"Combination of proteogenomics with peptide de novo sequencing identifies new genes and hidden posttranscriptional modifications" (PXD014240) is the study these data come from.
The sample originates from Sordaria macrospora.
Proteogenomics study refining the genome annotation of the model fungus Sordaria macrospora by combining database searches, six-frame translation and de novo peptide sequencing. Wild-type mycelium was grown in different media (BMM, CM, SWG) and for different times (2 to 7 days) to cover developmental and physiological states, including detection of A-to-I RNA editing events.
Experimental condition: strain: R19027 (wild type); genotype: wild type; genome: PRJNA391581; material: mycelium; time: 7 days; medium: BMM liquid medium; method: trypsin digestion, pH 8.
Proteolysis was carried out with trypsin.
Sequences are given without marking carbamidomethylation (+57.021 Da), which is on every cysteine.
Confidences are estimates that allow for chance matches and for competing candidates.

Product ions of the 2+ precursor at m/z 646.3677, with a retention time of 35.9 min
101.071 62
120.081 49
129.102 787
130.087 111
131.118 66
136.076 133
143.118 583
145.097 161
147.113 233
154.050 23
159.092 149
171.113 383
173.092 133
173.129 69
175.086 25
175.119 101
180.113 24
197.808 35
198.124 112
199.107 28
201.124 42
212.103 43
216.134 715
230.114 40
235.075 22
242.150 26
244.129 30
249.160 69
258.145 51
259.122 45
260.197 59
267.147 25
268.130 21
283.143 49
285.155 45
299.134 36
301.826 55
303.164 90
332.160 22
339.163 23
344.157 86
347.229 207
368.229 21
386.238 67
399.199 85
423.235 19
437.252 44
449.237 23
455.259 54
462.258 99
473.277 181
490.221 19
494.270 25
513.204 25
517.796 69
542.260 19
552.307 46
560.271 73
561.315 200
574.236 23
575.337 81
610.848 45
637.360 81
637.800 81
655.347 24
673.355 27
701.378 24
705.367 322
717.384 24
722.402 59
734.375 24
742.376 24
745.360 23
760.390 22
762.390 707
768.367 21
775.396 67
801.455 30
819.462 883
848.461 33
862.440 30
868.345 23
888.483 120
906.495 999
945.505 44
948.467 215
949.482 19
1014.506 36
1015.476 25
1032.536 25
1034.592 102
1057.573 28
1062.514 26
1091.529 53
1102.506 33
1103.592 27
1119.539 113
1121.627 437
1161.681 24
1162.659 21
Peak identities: 147.113 -> y_1, 260.197 -> y_2, 347.229 -> y_3, 462.258 -> y_4, 575.337 -> y_5, 722.402 -> y_6, 819.462 -> y_7, 906.495 -> y_8, 1034.592 -> y_9, 517.796 -> y_9++, 1121.627 -> y_10, 561.315 -> y_10++, 610.848 -> y_11++, 171.113 -> b_2, 258.145 -> b_3, 386.238 -> b_4, 473.277 -> b_5, 945.505 -> b_9, 1032.536 -> b_10, 129.102 -> y_1-H2O, 130.087 -> y_1-NH3, 801.455 -> y_7-H2O, 888.483 -> y_8-H2O, 368.229 -> b_4-H2O, 455.259 -> b_5-H2O, 143.118 -> a_2, 637.360 -> parent-H2O++, 173.129 -> SL-CO internal, 198.124 -> SK-H2O internal, 201.124 -> SL internal, 216.134 -> SK internal, 285.155 -> SKS-H2O internal, 303.164 -> SKS internal, 332.160 -> SPF internal, 560.271 -> PFLDS internal, 673.355 -> PFLDSL internal, 120.081 -> Imm-F
Candidate sequences: {"AVSKSPFLDSLK": "99%"}
PTMs: none
Theoretical neutral mass: 1290.7184 Da
Precursor mass error: +1.9 ppm
Intensity explained: 65%
Backbone bonds with an ion: 11 of 11
Protein: Histidine kinase/HSP90-like ATPase domain-containing protein (SMACR_04445, A0A8S8ZWW4)
Protein positions: 480-491
Organism: Sordaria macrospora
Further peaks fit a co-eluting peptide: TAGNWGPNATFR, charge 2, m/z 646.31; its peaks: 173.092 -> b_2, 175.119 -> y_1, 230.114 -> b_3, 344.157 -> b_4, 423.235 -> y_3, 494.270 -> y_4, 705.367 -> y_6, 762.390 -> y_7, 948.467 -> y_8, 1062.514 -> y_9, 1119.539 -> y_10